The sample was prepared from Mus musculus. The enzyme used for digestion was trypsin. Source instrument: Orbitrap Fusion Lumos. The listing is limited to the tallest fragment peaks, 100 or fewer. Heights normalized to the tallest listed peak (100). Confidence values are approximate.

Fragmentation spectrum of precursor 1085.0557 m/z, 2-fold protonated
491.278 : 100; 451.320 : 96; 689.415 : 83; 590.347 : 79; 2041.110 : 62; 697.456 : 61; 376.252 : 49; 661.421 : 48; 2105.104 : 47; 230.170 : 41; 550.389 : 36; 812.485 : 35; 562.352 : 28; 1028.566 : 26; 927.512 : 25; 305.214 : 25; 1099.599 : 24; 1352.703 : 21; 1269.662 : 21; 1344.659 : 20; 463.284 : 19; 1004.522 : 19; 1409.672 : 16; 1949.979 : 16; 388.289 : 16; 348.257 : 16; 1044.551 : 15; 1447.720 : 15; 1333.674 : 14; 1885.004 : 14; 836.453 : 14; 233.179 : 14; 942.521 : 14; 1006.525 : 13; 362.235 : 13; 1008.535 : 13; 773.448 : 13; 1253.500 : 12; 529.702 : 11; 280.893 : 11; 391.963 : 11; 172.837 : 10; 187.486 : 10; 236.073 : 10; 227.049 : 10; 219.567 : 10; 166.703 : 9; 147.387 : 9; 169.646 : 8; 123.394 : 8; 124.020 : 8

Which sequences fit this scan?
(tmtpro)-ADVVM(ox)SM(ox)ATDDFVK(tmtpro)
How sure: 99%

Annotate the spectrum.
451.320 y1 | 550.389 y2 | 697.456 y3 | 812.485 y4 | 927.512 y5 | 1028.566 y6 | 1099.599 y7 | 1333.674 y9 | 376.252 b1 | 491.278 b2 | 590.347 b3 | 689.415 b4 | 836.453 b5 | 1269.662 y9-CH4SO | 1006.525 b7-CH4SO | 348.257 a1 | 463.284 a2 | 562.352 a3 | 661.421 a4 | 305.214 whole tag

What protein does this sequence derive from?
Hydroxysteroid dehydrogenase-like protein 2 (Hsdl2, Q2TPA8), residues 437 to 450.

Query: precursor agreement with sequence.
-1.0 ppm, based on a calculated m/z of 1085.0568.